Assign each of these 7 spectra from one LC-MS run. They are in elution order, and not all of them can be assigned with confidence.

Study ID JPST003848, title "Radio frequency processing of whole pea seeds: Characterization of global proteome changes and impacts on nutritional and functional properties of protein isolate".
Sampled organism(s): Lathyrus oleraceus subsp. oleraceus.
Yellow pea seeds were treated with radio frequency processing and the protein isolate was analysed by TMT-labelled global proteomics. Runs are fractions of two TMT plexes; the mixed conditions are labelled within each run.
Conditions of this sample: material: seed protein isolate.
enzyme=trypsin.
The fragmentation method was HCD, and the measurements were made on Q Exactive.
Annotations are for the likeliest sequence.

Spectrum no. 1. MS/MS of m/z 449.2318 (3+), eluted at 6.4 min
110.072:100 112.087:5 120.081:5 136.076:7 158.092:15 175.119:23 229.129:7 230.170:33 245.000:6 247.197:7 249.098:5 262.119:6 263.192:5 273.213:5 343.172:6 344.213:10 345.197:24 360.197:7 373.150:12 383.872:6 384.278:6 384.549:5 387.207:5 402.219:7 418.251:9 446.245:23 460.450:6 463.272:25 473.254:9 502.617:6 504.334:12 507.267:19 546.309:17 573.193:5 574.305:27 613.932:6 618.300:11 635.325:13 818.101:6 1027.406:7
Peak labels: imm H 110.072, cleaved tag 230.170, b3 574.305, b1 345.197, b2 446.245, y1 175.119, y4 507.267, a3 546.309, y1-NH3 158.092, y5 635.325, y5-NH3 618.300, a2 418.251, y2-NH3 229.129, y3 360.197, y3-NH3 343.172, internal FN 262.119, imm R-NH3 112.087, imm F 120.081
Hits: {"[+229.1629]-DTQHQFNAR": "secure, 98%"}
Precursor mass error: -0.1 ppm

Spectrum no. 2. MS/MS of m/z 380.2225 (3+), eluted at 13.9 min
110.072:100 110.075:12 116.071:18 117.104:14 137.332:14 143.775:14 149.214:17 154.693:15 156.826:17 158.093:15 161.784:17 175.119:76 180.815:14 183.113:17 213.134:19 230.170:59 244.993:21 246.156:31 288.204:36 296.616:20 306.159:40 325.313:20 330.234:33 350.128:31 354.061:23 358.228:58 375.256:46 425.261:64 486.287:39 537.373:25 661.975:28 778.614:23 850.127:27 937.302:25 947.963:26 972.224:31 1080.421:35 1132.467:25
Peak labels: imm H 110.072, y1 175.119, y3 425.261, cleaved tag 230.170, b1 358.228, b2 486.287, y2 288.204, a1 330.234, y3++ 213.134, y1-NH3 158.093
Hits: {"[+229.1629]-QQEVHIR": "favoured, 65%"}

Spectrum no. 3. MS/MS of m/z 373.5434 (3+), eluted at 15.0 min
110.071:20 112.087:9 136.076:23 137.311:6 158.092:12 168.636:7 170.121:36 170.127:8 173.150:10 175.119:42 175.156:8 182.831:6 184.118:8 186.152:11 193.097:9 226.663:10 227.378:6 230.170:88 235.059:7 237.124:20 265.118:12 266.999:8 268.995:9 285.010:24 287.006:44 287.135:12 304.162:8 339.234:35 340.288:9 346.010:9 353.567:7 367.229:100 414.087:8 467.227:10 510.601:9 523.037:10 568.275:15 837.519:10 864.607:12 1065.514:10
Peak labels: b1 367.229, cleaved tag 230.170, y1 175.119, a1 339.234, imm Y 136.076, internal TY-CO 237.124, imm H 110.071, y4 568.275, internal TY 265.118, y1-NH3 158.092, y2-NH3 287.135, y3 467.227, imm R-NH3 112.087, y2 304.162, b1++ 184.118
Hits: {"[+229.1629]-HLATYER": "probable, 85%"}
Precursor mass error: +0.1 ppm

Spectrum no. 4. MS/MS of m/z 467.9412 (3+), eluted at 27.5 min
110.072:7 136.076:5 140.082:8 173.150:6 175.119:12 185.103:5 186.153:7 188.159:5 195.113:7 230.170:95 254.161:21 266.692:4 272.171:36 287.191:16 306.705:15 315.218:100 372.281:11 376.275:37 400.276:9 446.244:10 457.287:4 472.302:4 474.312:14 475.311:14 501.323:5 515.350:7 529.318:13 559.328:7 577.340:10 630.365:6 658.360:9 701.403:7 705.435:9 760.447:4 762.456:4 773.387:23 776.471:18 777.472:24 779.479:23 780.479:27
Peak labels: y3++ 315.218, cleaved tag 230.170, y1 376.275, b5 773.387, b1 287.191, y3-NH3++ 306.705, b3 529.318, a2 372.281, b4 658.360, b2 400.276, prec++ 701.403, y2-NH3 515.350, a4 630.365, a3 501.323, y2++ 266.692
Hits: {"[+229.1629]-GIEEDPRK[+229.1629]": "probable, 95%"}
Precursor mass error: -0.8 ppm

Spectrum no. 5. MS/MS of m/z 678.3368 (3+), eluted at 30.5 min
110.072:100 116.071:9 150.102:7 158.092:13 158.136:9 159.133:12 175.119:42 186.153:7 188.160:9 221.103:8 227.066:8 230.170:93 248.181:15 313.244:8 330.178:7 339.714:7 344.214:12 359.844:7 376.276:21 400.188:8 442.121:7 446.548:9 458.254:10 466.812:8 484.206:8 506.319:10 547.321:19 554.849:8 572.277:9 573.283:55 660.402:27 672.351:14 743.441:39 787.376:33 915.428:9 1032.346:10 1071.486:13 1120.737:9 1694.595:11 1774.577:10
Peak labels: imm H 110.072, cleaved tag 230.170, b3 573.283, y1 175.119, y7-CH4SO 743.441, b5 787.376, y6 660.402, y5 547.321, b4 672.351, y1-NH3 158.092, b8-H2O 1071.486, b1 344.214, b2 458.254, b6 915.428, y3-NH3 330.178
Hits: {"[+229.1629]-NNDVDQSSHM[+15.9949]LTVATR": "secure, 98%"}
Precursor mass error: +1.9 ppm

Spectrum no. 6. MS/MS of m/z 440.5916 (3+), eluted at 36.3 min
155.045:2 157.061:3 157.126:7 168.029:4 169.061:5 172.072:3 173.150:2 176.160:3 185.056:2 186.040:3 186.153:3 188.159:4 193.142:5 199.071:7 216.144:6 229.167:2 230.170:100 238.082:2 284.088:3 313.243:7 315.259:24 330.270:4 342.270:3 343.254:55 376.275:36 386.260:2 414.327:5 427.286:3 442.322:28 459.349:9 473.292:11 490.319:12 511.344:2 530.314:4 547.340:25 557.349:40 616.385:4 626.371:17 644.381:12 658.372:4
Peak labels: cleaved tag 230.170, y1 376.275, y3 547.340, b4-H2O 626.371, b4 644.381, y2 490.319, y2-NH3 473.292, y3-NH3 530.314, a4 616.385, y4-H2O 658.372
Hits: {"[+229.1629]-TALEEGNK[+229.1629]": "favoured, 80%"}

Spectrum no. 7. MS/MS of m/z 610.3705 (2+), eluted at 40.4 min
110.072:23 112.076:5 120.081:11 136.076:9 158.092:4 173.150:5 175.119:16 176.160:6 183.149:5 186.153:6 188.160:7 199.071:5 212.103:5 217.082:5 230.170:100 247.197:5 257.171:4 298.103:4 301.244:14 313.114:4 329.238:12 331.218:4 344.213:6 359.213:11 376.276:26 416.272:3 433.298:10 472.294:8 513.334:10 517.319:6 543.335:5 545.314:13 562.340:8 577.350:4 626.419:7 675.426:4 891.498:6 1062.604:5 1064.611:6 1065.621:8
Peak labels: cleaved tag 230.170, y1 376.276, a1 301.244, b3 545.314, b1 329.238, y2 433.298, y3 562.340, y6 891.498, a3 517.319, y4 675.426, b2 416.272
Hits: {"[+229.1629]-VSELEGK[+229.1629]": "probable, 90%"}
Precursor mass error: +3.2 ppm